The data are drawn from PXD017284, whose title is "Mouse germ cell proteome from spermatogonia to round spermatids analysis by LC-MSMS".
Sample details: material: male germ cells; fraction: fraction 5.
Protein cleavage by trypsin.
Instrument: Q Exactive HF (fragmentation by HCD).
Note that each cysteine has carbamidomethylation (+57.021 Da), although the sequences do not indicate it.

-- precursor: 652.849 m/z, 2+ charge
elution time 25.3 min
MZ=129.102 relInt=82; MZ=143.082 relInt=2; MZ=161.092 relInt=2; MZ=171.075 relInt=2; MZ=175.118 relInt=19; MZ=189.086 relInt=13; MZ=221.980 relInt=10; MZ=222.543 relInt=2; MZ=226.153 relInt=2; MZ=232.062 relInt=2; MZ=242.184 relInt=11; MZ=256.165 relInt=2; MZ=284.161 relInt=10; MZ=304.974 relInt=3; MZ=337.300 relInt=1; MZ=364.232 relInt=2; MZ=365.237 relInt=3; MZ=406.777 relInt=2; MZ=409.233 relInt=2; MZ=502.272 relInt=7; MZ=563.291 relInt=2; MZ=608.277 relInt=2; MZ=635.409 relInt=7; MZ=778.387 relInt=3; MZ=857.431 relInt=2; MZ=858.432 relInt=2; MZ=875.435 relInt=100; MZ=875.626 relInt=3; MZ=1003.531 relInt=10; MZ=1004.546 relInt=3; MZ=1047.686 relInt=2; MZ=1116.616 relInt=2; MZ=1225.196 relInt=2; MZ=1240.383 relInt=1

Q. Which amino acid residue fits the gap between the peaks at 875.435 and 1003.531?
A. Gap of 128.096 observed, consistent with residue mass 128.095 for lysine (K).

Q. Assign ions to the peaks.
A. 175.118 -> y1; 563.291 -> y5; 778.387 -> y7; 875.435 -> y8; 1003.531 -> y9; 502.272 -> y9^2; 1116.616 -> y10; 189.086 -> b2; 857.431 -> y8-H2O; 171.075 -> b2-H2O; 284.161 -> b3-H2O; 161.092 -> a2; 226.153 -> int KP; 242.184 -> int IK

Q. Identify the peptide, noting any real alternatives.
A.
#1 STIKPSQMSVAR	99%